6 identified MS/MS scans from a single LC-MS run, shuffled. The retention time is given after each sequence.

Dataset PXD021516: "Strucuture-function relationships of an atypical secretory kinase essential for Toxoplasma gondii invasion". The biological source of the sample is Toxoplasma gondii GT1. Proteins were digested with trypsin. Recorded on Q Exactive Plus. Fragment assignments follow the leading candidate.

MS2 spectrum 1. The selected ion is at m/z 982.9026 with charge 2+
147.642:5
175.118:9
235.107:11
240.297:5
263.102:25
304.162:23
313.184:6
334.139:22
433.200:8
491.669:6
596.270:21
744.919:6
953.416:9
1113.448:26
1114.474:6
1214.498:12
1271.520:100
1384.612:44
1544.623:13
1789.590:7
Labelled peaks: 175.12 = y1+ +R, 304.16 = y2+ +E, 433.20 = y3+ +E, 596.27 = y4+ +Y, 953.42 = y7+ +EEV, 1113.45 = y8+ +C(+57.02), 1214.50 = y9+ +T, 1271.52 = y10+ +G, 1384.61 = y11+ +L, 1544.62 = y12+ +C(+57.02), 263.10 = b2+ +FD, 334.14 = b3+ +A, 235.11 = a2+
Assignment: FDASC(+57.02)LGTC(+57.02)EEVYEER
Probability correct: 0.99
Recorded at 40.4 min

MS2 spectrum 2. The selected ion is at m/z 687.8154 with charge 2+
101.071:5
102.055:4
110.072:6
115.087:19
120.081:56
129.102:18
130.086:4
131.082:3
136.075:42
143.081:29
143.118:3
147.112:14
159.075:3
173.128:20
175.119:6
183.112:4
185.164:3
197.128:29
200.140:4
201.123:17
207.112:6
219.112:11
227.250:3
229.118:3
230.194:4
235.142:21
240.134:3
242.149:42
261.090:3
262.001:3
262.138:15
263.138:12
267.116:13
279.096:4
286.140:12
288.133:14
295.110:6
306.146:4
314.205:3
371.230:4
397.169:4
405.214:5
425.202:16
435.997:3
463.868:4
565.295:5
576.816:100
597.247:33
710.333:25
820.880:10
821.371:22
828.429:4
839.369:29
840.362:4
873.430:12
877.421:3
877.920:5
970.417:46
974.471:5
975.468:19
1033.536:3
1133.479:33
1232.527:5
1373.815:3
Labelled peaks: 147.11 = y1+ +K, 262.14 = y2+ +D, 425.20 = y3+ +Y, 597.25 = y5+ +GD, 710.33 = y6+ +L, 839.37 = y7+ +E, 970.42 = y8+ +M, 1133.48 = y9+ +Y, 143.08 = b2+ +AA, 242.15 = b3+ +V, 405.21 = b4+ +Y, 129.10 = y1-H2O+, 130.09 = y1-NH3+, 821.37 = y7-H2O+, 115.09 = a2+, 235.14 = int(VY-CO), 261.09 = int(ME), 263.14 = int(VY), 267.12 = int(YM-CO), 279.10 = int(DY), 286.14 = int(LGD), 295.11 = int(YM), 102.06 = imm E, 136.08 = imm Y
Assignment: AAVYMELGDYDK
Probability correct: 0.99
Recorded at 41.2 min

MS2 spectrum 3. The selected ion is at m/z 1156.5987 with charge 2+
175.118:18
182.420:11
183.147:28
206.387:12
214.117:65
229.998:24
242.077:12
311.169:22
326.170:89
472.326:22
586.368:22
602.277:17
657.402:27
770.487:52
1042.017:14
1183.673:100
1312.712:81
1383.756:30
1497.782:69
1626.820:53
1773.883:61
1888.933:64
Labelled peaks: 175.12 = y1+ +R, 472.33 = y4+ +ALL, 586.37 = y5+ +N, 657.40 = y6+ +A, 770.49 = y7+ +L, 1183.67 = y11+, 1312.71 = y12+ +E, 1383.76 = y13+ +A, 1497.78 = y14+ +N, 1626.82 = y15+ +E, 1773.88 = y16+ +F, 1888.93 = y17+ +D, 214.12 = b2+ +VN, 311.17 = b3+ +P, 326.17 = int(PID), 602.28 = int(PIDFE)
Assignment: VNPIDFENAEGNLELANALLR
Probability correct: 0.99
Recorded at 59.4 min

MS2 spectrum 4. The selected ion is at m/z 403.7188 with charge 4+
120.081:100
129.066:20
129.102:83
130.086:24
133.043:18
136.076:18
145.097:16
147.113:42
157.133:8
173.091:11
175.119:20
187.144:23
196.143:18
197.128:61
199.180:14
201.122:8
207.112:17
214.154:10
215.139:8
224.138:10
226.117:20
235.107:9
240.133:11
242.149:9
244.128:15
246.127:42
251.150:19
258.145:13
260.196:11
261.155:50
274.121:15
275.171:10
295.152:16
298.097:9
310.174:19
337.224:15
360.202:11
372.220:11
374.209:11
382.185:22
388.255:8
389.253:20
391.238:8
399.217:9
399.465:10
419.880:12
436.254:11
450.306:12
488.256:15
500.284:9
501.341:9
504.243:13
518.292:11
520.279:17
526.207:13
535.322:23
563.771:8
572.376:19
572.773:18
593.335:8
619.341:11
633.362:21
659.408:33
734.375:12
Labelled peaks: 147.11 = y1+ +K, 261.16 = y2+ +N, 389.25 = y3+ +K, 518.29 = y4+ +E, 619.34 = y5+ +T, 310.17 = y5++, 504.24 = y8++ +C(+57.02)LD, 572.77 = y9++ +H, 382.19 = y9+++, 419.88 = y10+++ +L, 242.15 = b2+ +QI, 129.10 = y1-H2O+, 130.09 = y1-NH3+, 244.13 = y2-NH3+, 372.22 = y3-NH3+, 500.28 = y4-H2O+, 563.77 = y9-H2O++, 224.14 = b2-H2O+, 337.22 = b3-H2O+, 450.31 = b4-H2O+, 488.26 = b8-H2O++, 214.15 = a2+, 399.22 = parent-H2O++++, 399.47 = parent-NH3++++, 526.21 = int(HC(+57.02)LD), 133.04 = imm C(cam)
Assignment: QILLHC(+57.02)LDTEKNK
Probability correct: 0.99
Recorded at 31.3 min

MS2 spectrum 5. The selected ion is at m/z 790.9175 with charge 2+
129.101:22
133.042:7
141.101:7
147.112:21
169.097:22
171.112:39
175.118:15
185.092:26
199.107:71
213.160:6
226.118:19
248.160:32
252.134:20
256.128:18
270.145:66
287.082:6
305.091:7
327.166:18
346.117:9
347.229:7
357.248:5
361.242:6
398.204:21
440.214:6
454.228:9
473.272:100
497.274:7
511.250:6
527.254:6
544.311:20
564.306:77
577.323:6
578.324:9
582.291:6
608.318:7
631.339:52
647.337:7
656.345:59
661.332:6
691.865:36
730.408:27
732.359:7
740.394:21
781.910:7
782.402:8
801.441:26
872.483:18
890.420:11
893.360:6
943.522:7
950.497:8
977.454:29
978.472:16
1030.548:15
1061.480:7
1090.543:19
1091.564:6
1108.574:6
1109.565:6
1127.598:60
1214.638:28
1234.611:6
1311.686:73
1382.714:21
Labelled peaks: 147.11 = y1+ +K, 248.16 = y2+ +T, 473.27 = y4+ +PQ, 544.31 = y5+ +A, 631.34 = y6+ +S, 730.41 = y7+ +V, 801.44 = y8+ +A, 872.48 = y9+ +A, 943.52 = y10+ +A, 1030.55 = y11+ +S, 1127.60 = y12+ +P, 564.31 = y12++, 1214.64 = y13+ +S, 1311.69 = y14+ +P, 656.35 = y14++, 1382.71 = y15+ +A, 691.87 = y15++, 740.39 = y16++ +P, 199.11 = b2+ +TP, 270.15 = b3+ +A, 454.23 = b5+ +PS, 950.50 = b11+, 1108.57 = b13+ +SA, 129.10 = y1-H2O+, 647.34 = y14-H2O++, 252.13 = b3-H2O+, 1090.54 = b13-H2O+, 171.11 = a2+, 781.91 = parent-H2O++, 782.40 = parent-NH3++, 141.10 = int(PA-CO), 169.10 = int(PA), 185.09 = int(PS), 226.12 = int(PQ), 256.13 = int(APS), 327.17 = int(PQT), 398.20 = int(APQT), 440.21 = int(PSPSA), 497.27 = int(PSAAAV), 511.25 = int(PSPSAA)
Assignment: TPAPSPSAAAVSAPQTK
Probability correct: 0.99
Recorded at 26.6 min

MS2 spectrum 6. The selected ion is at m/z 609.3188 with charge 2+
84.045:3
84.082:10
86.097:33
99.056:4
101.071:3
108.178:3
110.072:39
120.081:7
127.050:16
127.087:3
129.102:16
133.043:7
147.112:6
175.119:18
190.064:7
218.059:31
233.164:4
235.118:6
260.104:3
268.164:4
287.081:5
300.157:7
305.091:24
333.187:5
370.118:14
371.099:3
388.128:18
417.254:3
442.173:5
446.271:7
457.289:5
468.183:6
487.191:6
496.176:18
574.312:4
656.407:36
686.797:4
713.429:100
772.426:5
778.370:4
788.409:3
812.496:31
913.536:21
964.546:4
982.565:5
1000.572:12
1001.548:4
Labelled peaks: 175.12 = y1+ +R, 333.19 = y3+ +SA, 446.27 = y4+ +L, 656.41 = y6+ +PI, 713.43 = y7+ +G, 812.50 = y8+ +V, 913.54 = y9+ +T, 1000.57 = y10+ +S, 218.06 = b2+ +C(+57.02)G, 305.09 = b3+ +S, 982.57 = y10-H2O+, 287.08 = b3-H2O+, 388.13 = b4-H2O+, 487.19 = b5-H2O+, 133.04 = a1+, 190.06 = a2+, 268.16 = int(GPI), 86.10 = imm L/I
Assignment: C(+57.02)GSTVGPILSAR
Probability correct: 0.99
Recorded at 32.3 min